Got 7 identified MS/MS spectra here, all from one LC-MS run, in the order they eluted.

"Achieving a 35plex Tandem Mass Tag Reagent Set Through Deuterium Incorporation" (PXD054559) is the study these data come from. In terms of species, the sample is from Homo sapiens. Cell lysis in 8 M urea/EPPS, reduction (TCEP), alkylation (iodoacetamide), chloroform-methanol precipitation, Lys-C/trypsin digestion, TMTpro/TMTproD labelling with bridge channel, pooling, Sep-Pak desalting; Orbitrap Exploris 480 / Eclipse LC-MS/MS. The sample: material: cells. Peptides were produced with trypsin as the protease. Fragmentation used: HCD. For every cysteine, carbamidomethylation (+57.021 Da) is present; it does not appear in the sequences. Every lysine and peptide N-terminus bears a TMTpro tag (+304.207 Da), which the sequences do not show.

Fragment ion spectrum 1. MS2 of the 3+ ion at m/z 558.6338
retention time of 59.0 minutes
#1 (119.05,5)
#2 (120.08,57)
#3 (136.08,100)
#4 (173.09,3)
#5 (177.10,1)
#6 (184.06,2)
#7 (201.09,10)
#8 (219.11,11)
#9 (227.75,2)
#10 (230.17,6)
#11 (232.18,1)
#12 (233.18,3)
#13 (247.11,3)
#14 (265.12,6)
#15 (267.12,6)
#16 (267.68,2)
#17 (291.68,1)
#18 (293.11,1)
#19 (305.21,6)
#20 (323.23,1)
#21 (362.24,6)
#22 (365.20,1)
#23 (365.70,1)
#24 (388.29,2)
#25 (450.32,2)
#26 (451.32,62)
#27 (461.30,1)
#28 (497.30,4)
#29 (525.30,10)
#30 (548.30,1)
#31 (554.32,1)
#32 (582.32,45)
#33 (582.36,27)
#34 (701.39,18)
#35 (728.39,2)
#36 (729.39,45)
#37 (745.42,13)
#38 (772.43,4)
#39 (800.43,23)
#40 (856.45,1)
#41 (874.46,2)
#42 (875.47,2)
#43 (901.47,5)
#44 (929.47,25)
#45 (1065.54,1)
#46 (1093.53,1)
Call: GYGFAEYMK (confident)
Modifications: only the fixed ones; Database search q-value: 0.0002; Protein's organism: Homo sapiens
Fragment annotation: Imm-F = 120.08; Imm-Y = 136.08; internal AE-CO = 173.09; internal AE = 201.09; internal FA = 219.11; internal EY-CO = 265.12; y2++ = 291.68; internal EY = 293.11; cleaved tag = 305.21; b1 = 362.24; y1 = 451.32; a2 = 497.30; b2 = 525.30; a3 = 554.32; b3 = 582.32; y2 = 582.36; a4 = 701.39; y3-NH3 = 728.39; b4 = 729.39; y3 = 745.42; a5 = 772.43; b5 = 800.43; y4-H2O = 856.45; y4 = 874.46; y4 iso1 = 875.47; a6 = 901.47; b6 = 929.47

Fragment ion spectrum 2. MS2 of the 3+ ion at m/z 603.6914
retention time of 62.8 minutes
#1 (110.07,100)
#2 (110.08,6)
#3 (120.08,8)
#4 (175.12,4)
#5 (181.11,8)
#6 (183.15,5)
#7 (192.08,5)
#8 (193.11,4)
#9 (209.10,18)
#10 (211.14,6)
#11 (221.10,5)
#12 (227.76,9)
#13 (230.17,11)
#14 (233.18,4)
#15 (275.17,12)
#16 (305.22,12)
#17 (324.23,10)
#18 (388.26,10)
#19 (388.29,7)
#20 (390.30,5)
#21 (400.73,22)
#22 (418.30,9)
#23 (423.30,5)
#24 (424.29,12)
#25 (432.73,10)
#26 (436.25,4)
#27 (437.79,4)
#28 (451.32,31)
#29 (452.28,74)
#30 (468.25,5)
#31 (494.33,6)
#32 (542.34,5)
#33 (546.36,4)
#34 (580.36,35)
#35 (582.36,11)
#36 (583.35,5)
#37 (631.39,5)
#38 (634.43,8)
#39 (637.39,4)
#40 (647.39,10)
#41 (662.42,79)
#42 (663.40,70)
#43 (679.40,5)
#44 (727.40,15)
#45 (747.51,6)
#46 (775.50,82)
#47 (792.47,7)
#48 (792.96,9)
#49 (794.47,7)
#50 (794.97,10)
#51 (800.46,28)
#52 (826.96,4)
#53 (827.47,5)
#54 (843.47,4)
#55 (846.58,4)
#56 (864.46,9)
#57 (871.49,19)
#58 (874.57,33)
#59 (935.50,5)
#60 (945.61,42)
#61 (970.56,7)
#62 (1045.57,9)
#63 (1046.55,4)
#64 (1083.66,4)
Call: FPLLVAHM(+15.99)EK (confident)
Modifications: oxidation on M8; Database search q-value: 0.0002; Protein's organism: Homo sapiens
Fragment annotation: Imm-H = 110.07; Imm-F = 120.08; internal AH-CO = 181.11; internal PL-CO = 183.15; internal AH = 209.10; internal PL = 211.14; cleaved tag = 305.22; internal PLL = 324.23; y4-CH4SO++ = 400.73; internal PLLV = 423.30; a1 = 424.29; y4++ = 432.73; y5-CH4SO++ = 436.25; y1 = 451.32; b1 = 452.28; y5++ = 468.25; internal PLLVA = 494.33; y2 = 580.36; prec-CH4SO+++ = 582.36; internal PLLVAH = 631.39; a3 = 634.43; y9-CH4SO++ = 647.39; b3 = 662.42; y3-CH4SO = 663.40; y9++ = 679.40; y3 = 727.40; a4 = 747.51; b4 = 775.50; y4-CH4SO = 800.46; a5 = 846.58; y4 = 864.46; y5-CH4SO = 871.49; b5 = 874.57; y5 = 935.50; b6 = 945.61; y6-CH4SO = 970.56

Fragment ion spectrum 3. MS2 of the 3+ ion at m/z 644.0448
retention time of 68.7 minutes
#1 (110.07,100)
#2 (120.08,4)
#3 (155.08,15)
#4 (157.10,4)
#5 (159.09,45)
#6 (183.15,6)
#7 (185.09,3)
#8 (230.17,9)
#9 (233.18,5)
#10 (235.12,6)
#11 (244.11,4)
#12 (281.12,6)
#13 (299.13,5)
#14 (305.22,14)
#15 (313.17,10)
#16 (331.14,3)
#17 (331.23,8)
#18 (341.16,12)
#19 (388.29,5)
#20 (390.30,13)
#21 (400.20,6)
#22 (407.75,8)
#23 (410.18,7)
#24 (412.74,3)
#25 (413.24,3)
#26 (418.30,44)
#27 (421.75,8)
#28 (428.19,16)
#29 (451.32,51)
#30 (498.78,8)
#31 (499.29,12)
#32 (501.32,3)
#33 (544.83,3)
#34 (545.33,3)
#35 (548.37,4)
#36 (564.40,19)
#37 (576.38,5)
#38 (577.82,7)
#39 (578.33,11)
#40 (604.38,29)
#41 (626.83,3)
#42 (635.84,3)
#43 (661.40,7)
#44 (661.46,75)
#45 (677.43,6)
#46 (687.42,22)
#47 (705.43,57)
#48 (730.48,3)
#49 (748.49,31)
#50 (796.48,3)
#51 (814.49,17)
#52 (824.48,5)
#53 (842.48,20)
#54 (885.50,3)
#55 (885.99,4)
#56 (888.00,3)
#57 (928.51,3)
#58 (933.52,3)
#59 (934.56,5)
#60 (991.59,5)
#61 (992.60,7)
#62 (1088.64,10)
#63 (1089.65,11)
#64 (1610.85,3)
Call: IWTHPGWSPLK (confident)
Modifications: only the fixed ones; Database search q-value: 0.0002; Protein's organism: Homo sapiens
Fragment annotation: Imm-H = 110.07; internal PG = 155.08; internal SP-CO = 157.10; Imm-W = 159.09; internal SP = 185.09; internal HP = 235.12; internal GW = 244.11; cleaved tag = 305.22; internal GWS = 331.14; y3++ = 331.23; internal PGW = 341.16; a1 = 390.30; b4-H2O++ = 412.74; b1 = 418.30; b4++ = 421.75; internal PGWS = 428.19; y1 = 451.32; b6++ = 498.78; y7++ = 544.83; y7++ iso1 = 545.33; y2 = 564.40; a2 = 576.38; b2 = 604.38; y3 = 661.46; a3 = 677.43; b3-H2O = 687.42; b3 = 705.43; y4-H2O = 730.48; y4 = 748.49; a4 = 814.49; b4-H2O = 824.48; b4 = 842.48; y5 = 934.56; y6 = 991.59; y7 = 1088.64; y7 iso1 = 1089.65

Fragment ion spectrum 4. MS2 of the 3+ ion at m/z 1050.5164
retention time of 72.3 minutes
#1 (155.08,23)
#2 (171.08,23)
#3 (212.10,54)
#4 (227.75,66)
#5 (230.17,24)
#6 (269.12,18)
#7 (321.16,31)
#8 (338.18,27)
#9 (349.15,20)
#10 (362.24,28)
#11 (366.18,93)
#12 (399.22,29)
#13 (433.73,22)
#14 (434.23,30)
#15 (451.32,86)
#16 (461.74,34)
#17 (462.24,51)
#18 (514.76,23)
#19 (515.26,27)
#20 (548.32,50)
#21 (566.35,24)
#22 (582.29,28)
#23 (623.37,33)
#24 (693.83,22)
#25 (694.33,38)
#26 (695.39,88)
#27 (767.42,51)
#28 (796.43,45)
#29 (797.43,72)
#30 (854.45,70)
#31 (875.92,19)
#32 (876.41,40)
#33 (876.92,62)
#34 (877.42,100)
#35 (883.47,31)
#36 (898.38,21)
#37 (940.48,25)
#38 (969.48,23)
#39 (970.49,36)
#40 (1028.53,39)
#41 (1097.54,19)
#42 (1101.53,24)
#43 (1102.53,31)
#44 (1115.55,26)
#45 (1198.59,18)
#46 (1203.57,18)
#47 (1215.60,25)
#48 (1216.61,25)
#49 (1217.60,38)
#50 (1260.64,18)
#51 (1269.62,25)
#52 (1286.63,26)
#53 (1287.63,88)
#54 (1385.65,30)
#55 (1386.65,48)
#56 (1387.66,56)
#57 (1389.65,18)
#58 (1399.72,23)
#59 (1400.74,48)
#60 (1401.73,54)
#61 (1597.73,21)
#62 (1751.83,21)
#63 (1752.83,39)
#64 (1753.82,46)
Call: GWFTSGSSTALPGPNPSTMDSGSGDK (confident)
Modifications: only the fixed ones; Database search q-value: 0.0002; Protein's organism: Homo sapiens
Fragment annotation: internal GPN = 269.12; b1 = 362.24; internal PGPN = 366.18; y1 = 451.32; b2 = 548.32; y2 = 566.35; y3 = 623.37; b3 = 695.39; y5 = 767.42; b4 = 796.43; y6 = 854.45; y15++ = 875.92; y15++ iso1 = 876.41; y15++ iso2 = 876.92; y15++ iso3 = 877.42; b5 = 883.47; b6 = 940.48; y7 = 969.48; b9 = 1215.60; b9 iso1 = 1216.61; b10 = 1286.63; y11 = 1385.65; y11 iso1 = 1386.65; y11 iso2 = 1387.66; b11 = 1399.72

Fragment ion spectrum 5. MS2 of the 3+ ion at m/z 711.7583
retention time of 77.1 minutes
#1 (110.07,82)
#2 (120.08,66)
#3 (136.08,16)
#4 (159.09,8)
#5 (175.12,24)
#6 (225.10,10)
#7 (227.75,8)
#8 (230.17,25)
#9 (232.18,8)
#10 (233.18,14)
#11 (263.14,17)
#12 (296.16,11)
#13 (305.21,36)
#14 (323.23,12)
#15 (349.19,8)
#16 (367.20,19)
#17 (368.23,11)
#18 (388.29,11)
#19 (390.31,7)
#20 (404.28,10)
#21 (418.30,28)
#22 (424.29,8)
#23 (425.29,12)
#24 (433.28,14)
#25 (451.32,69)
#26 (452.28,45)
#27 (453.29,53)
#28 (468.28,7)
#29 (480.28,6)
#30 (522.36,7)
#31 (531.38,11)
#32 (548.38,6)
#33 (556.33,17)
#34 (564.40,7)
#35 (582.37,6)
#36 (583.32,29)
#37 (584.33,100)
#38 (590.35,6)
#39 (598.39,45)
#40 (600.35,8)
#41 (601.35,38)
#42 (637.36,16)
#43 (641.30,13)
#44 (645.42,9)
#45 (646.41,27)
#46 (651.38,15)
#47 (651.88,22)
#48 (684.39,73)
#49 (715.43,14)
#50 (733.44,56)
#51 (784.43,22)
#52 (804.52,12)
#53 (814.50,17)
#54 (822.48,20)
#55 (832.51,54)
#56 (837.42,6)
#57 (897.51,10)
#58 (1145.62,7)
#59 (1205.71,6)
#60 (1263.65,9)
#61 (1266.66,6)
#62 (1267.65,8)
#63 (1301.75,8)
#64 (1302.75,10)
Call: LLDSVPPTAISHFK (confident)
Modifications: only the fixed ones; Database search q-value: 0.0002; Protein's organism: Homo sapiens
Fragment annotation: Imm-H = 110.07; Imm-F = 120.08; internal PPT = 296.16; cleaved tag = 305.21; internal PPTA = 367.20; y3++ = 368.23; a1 = 390.31; b1 = 418.30; y1 = 451.32; internal PPTAI = 480.28; b2 = 531.38; y2 = 598.39; b3 = 646.41; y9++ = 651.38; y9++ iso1 = 651.88; b4-H2O = 715.43; b4 = 733.44; a5 = 804.52; b5-H2O = 814.50; y4 = 822.48; b5 = 832.51; y9 = 1301.75; y9 iso1 = 1302.75

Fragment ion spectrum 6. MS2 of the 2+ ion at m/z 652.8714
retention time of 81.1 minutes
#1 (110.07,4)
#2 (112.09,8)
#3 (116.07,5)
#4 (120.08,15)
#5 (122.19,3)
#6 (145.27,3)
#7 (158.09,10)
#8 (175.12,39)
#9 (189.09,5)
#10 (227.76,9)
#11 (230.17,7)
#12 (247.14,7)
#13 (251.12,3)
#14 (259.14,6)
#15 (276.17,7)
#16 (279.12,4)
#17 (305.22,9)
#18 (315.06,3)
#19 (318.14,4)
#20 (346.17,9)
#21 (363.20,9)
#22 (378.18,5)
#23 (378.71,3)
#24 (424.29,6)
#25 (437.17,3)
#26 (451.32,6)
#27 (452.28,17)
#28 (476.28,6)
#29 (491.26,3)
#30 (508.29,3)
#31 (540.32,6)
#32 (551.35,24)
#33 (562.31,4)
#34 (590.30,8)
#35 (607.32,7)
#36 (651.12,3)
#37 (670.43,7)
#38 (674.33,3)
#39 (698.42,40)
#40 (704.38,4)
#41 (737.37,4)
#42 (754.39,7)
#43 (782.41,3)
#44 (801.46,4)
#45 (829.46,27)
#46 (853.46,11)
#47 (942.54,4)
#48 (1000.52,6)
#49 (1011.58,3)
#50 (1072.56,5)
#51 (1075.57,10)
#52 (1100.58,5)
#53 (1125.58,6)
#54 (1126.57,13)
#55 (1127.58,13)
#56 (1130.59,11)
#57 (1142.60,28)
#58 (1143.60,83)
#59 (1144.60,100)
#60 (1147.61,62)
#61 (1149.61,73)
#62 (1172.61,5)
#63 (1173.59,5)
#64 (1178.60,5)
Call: FVFMLSTR (confident)
Modifications: only the fixed ones; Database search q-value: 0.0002; Protein's organism: Homo sapiens
Fragment annotation: Imm-R-NH3 = 112.09; Imm-F = 120.08; y1-NH3 = 158.09; y1 = 175.12; y2-NH3 = 259.14; y2 = 276.17; cleaved tag = 305.22; y3-NH3 = 346.17; y3 = 363.20; internal VFM = 378.18; a1 = 424.29; b1 = 452.28; y4 = 476.28; b2 = 551.35; y5-NH3 = 590.30; y5 = 607.32; a3 = 670.43; b3 = 698.42; y6 = 754.39; a4 = 801.46; b4 = 829.46; y7 = 853.46; b5 = 942.54

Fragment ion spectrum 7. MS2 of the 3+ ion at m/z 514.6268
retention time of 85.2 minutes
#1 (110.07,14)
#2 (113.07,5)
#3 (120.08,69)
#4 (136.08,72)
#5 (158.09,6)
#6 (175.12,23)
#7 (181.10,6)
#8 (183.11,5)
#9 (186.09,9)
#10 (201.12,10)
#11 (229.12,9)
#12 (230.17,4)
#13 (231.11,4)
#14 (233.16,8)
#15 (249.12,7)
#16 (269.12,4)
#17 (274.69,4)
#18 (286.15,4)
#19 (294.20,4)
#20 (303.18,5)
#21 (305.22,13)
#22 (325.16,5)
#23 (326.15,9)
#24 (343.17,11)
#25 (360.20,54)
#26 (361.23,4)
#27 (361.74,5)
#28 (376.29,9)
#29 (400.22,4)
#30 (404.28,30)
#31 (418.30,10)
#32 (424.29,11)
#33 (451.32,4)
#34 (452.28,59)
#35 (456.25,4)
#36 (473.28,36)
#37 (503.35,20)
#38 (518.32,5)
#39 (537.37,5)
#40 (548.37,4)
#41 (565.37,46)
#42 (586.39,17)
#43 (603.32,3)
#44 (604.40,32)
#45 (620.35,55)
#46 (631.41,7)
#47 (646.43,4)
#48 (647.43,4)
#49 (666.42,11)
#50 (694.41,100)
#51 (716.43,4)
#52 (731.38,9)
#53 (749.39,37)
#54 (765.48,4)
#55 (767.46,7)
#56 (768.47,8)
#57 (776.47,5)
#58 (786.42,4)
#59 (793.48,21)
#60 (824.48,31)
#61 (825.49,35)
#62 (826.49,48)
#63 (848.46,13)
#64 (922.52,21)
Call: FLEVEFLGQR (confident)
Modifications: only the fixed ones; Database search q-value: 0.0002; Protein's organism: Homo sapiens
Fragment annotation: Imm-F = 120.08; y1-NH3 = 158.09; y1 = 175.12; internal GQ = 186.09; internal EV-CO = 201.12; internal EV = 229.12; y2-NH3 = 286.15; y2 = 303.18; cleaved tag = 305.22; y3-NH3 = 343.17; y3 = 360.20; a1 = 424.29; b1 = 452.28; y4-NH3 = 456.25; y4 = 473.28; a2 = 537.37; b2 = 565.37; y5-NH3 = 603.32; y5 = 620.35; a3 = 666.42; b3 = 694.41; y6-H2O = 731.38; y6 = 749.39; a4 = 765.48; b4 = 793.48; y7 = 848.46; b5 = 922.52